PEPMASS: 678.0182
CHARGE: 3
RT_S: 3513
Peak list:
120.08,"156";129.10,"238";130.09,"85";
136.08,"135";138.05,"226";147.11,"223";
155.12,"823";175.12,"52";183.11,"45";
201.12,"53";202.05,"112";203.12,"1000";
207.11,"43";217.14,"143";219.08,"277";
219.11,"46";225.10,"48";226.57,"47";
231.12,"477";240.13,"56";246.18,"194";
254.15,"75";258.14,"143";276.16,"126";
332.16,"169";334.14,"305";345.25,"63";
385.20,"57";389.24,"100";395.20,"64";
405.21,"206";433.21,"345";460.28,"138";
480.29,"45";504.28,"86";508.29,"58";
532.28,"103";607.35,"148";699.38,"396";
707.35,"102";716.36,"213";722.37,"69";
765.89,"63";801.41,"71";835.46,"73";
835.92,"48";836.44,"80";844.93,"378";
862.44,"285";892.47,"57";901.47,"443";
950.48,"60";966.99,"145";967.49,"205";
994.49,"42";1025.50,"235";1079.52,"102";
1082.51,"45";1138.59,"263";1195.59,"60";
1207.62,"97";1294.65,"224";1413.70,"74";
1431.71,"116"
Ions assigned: 147.11: y(1), 276.16: y(2), 389.24: y(3), 460.28: y(4), 607.35: y(5), 722.37: y(6), 835.46: y(7), 950.48: y(8), 1079.52: y(9), 1207.62: y(10), 1294.65: y(11), 1431.71: y(12), 716.36: y(12)++, 765.89: y(13)++, 801.41: y(14)++, 844.93: y(15)++, 901.47: y(16)++, 966.99: y(17)++, 231.12: b(2), 129.10: y(1)-H2O, 130.09: y(1)-NH3, 258.14: y(2)-H2O, 1413.70: y(12)-H2O, 707.35: y(12)-H2O++, 835.92: y(15)-H2O++, 892.47: y(16)-H2O++, 203.12: a(2), 183.11: IS-H2O internal, 201.12: IS internal, 219.11: FA internal, 225.10: HS internal, 334.14: DFA internal, 395.20: SAVH internal, 120.08: imm F, 967.49: y(17)++ 13C
Proposed peptides:
  VMISAVHSKEDLDFALEK - almost certain, 99%
Formula: C90H146N22O29S
Calculated mass: 2031.0347 Da
Intensity explained: 56%
Bond coverage: 17 of 17
Source protein: 8-amino-7-ketopelargonate synthase (Ferpe_1636, H9UDV1)
Residues: 367-384
Measured neutral mass: 2031.033 Da
Residues whose order the peaks leave open: none
Probable second peptide in the scan: AM[+15.9949]LYYPQELGR (2+), giving 175.12: y(1), 219.08: b(2), 332.16: b(3), 699.38: y(6), 862.44: y(7), 1025.50: y(8), 1138.59: y(9)

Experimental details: The sample under study is from Fervidobacterium pennivorans DSM 9078. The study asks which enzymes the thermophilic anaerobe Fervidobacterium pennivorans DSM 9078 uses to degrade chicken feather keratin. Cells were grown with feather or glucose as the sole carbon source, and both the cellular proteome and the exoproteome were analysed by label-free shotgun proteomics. The protease here was trypsin. MS used: Orbitrap Exploris 480.